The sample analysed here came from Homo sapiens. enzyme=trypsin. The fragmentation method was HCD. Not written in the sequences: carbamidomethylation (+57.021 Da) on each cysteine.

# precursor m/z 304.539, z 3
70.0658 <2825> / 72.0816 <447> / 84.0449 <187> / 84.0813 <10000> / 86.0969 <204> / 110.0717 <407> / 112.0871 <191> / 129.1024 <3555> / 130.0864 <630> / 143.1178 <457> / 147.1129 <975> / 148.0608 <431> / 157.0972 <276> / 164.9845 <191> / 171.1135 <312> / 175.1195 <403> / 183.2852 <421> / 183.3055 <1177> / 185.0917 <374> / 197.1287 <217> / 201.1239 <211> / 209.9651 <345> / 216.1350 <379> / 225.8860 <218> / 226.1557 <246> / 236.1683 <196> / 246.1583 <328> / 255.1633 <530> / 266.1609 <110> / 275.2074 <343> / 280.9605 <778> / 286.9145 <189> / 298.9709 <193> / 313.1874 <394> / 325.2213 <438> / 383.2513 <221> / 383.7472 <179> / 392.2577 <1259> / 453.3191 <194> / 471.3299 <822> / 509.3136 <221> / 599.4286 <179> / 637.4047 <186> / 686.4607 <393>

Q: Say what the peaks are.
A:
- 84.08: immonium K-NH3
- 129.10: y1-H2O
- 70.07: immonium P
- 392.26: y7²⁺
- 147.11: y1
- 471.33: y4
- 130.09: y1-NH3
- 72.08: immonium V
- 325.22: internal-KPV
- 313.19: b3
- 686.46: y6
- 275.21: y2
- 157.10: b3²⁺
- 226.16: b2
- 383.25: b7²⁺
- 236.17: y4²⁺
- 453.32: y4-H2O
- 637.40: b6
- 599.43: y5
- 383.75: y7-NH3²⁺

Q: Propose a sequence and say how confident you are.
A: {"KPSKPVKK": "99%"}

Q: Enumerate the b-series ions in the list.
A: b2, b3, b6 and b7.

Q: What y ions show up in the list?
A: y1, y2, y4, y5, y6 and y7.

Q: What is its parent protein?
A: Vascular endothelial zinc finger 1 (VEZF1, Q14119), residues 165 to 172.